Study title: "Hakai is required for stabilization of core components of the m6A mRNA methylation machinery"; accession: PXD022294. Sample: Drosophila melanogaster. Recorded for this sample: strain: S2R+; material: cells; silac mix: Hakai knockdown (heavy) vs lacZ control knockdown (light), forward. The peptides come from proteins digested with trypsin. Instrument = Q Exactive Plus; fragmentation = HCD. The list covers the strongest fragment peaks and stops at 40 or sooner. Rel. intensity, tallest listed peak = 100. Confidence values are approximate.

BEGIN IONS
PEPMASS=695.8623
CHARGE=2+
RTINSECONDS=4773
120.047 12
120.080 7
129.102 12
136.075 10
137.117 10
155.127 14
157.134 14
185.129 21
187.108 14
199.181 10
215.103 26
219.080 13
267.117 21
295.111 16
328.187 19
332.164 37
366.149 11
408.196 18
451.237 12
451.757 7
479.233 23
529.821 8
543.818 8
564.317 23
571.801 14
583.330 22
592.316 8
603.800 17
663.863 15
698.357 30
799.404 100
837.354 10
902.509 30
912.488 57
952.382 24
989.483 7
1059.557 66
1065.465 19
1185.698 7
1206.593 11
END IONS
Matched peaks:
imm(F)	120.080
y1-H2O	137.117
y1	155.127
a2	157.134
b2	185.129
internal-AM[Oxidation]	219.080
internal-M[Oxidation]F-CO	267.117
internal-M[Oxidation]F	295.111
b3	332.164
internal-AM[Oxidation]F	366.149
internal-M[Oxidation]FL	408.196
a4	451.237
b4	479.233
y10-CH4SO^2+	571.801
y5	583.330
b5	592.316
y10^2+	603.800
precursor-CH4SO^2+	663.863
y6	698.357
y7	799.404
y8	912.488
y9	1059.557
y10	1206.593
Top hit: LAM[Oxidation]FLTDSNNIK[Label:13C(6)15N(2)]
Confidence in the match: secure
Molecular formula: C54[13C]6H99N13[15N]2O20S
Error: +3.4 ppm
Explained intensity: 69%
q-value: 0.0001
Residues whose order the peaks leave open: L1-A2, S8-I11